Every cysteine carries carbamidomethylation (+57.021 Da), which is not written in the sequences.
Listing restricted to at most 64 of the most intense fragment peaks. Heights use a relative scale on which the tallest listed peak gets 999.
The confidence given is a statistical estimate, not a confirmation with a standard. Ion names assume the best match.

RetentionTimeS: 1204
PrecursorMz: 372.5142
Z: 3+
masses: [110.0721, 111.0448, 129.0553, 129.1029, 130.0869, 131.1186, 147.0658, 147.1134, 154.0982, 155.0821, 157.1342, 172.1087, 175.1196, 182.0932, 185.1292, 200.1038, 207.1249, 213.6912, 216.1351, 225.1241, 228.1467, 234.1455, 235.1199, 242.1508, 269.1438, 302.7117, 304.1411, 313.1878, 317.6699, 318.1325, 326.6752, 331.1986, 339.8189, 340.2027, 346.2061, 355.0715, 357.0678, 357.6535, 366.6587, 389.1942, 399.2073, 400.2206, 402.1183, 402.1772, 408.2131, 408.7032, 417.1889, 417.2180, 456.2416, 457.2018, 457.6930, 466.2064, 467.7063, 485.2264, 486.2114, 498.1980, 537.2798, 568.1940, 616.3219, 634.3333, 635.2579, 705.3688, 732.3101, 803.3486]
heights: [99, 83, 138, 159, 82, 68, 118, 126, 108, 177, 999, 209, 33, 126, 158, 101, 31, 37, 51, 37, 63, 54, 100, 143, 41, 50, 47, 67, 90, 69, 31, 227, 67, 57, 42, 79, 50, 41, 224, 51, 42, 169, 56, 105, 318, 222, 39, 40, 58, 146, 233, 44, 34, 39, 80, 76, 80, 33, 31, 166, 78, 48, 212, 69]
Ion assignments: 147.1134 (y1), 234.1455 (y2), 331.1986 (y3), 498.1980 (y4), 635.2579 (y5), 318.1325 (y5²⁺), 732.3101 (y6), 366.6587 (y6²⁺), 803.3486 (y7), 402.1772 (y7²⁺), 466.2064 (y8²⁺), 185.1292 (b2), 313.1878 (b3), 129.1029 (y1-H2O), 130.0869 (y1-NH3), 216.1351 (y2-H2O), 400.2206 (y4-H3PO4), 537.2798 (y5-H3PO4), 269.1438 (y5-H3PO4²⁺), 634.3333 (y6-H3PO4), 317.6699 (y6-H3PO4²⁺), 357.6535 (y6-H2O²⁺), 705.3688 (y7-H3PO4), 417.2180 (y8-H3PO4²⁺), 457.2018 (y8-H2O²⁺), 457.6930 (y8-NH3²⁺), 157.1342 (a2), 172.1087 (QA-CO internal), 200.1038 (QA internal), 207.1249 (PH-CO internal), 235.1199 (PH internal), 242.1508 (LQ internal), 402.1183 (PHS[+79.9663] internal), 110.0721 (imm. H)
Sequences that fit:
1. ALQAPHS[+79.9663]PSK - 99%
PTMs: phosphorylation on S7
Molecular formula: C45H75N14O17P
Calculated mass: 1114.5172 Da
Explained intensity: 66%
From protein: Pre-B-cell leukemia transcription factor-interacting protein 1 (PBXIP1, Q96AQ6)
Position in protein: 37-46

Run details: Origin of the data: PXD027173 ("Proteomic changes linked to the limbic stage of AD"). The material is from Homo sapiens. Experimental condition: material: brain tissue, perirhinal cortex; clinical group: Alzheimer's disease (Braak stage III-IV); extract: Fe(III)-IMAC phosphopeptide enrichment. Protease for the digest: trypsin. Which instrument and fragmentation? Q Exactive HF and HCD.